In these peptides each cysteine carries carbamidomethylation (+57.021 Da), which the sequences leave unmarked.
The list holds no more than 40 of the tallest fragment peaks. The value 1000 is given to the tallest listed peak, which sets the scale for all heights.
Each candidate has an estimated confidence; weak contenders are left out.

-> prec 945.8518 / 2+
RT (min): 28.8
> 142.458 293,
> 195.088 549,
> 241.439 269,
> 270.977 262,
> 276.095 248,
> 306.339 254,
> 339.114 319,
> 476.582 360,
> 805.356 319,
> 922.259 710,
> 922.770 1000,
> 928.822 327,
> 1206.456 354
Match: GHDGSCAGEEENCPSER, tentative
Annotation: 195.09 = b(2); 1206.46 = y(10)

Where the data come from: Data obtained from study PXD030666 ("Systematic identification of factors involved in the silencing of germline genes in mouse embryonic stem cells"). Sample from Mus musculus. Cleavage enzyme: trypsin. Note that the instrument was Q Exactive Plus.